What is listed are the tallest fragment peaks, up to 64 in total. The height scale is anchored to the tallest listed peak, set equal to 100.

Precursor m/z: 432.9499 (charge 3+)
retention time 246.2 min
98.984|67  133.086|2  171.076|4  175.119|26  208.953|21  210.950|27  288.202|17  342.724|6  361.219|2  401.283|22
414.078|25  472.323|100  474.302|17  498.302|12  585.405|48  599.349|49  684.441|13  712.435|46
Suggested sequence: LRLDTLLALLR, probability 0.50 / LRIDTLLALLR, probability 0.50
Observed mass: 1295.828 Da
Matched peaks (best match): 175.119 [y1], 288.202 [y2], 401.283 [y3], 472.323 [y4], 498.302 [b4], 585.405 [y5], 599.349 [b5], 684.441 [a6], 712.435 [b6]

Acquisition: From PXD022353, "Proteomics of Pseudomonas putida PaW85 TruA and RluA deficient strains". Species sampled: Pseudomonas putida KT2440. Sample details: strain: PaW85 (KT2440 isogenic); material: whole cells; genotype: rluA deletion; medium: M9 glucose + casamino acids; time: mid-log phase. Proteolytic enzyme: trypsin. Data were collected on LTQ Orbitrap XL.